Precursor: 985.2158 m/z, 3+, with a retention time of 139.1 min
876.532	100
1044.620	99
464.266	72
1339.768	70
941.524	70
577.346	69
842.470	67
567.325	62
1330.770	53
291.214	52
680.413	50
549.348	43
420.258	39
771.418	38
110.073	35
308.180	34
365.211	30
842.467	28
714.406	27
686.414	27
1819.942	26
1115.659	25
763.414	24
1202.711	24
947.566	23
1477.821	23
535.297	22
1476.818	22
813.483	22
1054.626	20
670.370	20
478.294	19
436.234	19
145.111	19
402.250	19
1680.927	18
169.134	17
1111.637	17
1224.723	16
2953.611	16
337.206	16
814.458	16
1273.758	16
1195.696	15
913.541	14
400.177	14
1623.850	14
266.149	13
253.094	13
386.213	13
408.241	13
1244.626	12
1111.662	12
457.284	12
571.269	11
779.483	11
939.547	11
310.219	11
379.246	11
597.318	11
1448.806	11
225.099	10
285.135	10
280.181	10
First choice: [+144.1021]-YVGLHGAVIGIDHFGASAPAPVLFEK[+144.1021] (99%)
Calculated monoisotopic mass: 2952.6105 Da
Precursor mass error: +5.1 ppm
Share of listed intensity explained: 75%
Cleavages seen: 23 of 25
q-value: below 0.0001
From protein: Transketolase (tkt-2, B7JBD0)
Organism: Acidithiobacillus ferrooxidans
Neutral mass: 2952.626 Da
Fragment annotation: y6 at 876.532, y8 at 1044.620, b3 at 464.266, b12 at 1339.768, b8 at 941.524, b4 at 577.346, y3 at 567.325, y12 at 1330.770, y1 at 291.214, y4 at 680.413, a4 at 549.348, y2 at 420.258, b6 at 771.418, immonium H at 110.073, b7 at 842.467, b5 at 714.406, a5 at 686.414, y9 at 1115.659, y10 at 1202.711, y7 at 947.566, y13 at 1477.821, b13 at 1476.818, b9 at 1054.626, b12^2 at 670.370, whole tag at 145.111, y2-H2O at 402.250, b15 at 1680.927, b10 at 1111.637, b11 at 1224.723, parent at 2953.611, a8 at 913.541, b14 at 1623.850, internal PAP at 266.149, internal DH at 253.094, b6^2 at 386.213, internal PVLF at 457.284, y5 at 779.483, a2 at 379.246, a13 at 1448.806, internal DH-CO at 225.099, internal HF at 285.135, a1 at 280.181

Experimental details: Species of origin: Acidithiobacillus ferrooxidans ATCC 53993. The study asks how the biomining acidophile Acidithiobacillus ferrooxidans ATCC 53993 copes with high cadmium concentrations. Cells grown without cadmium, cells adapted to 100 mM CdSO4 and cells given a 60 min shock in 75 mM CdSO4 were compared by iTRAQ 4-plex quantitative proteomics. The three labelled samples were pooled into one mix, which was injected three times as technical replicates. Proteolysis was carried out with trypsin. The mass spectrometer was TripleTOF 5600.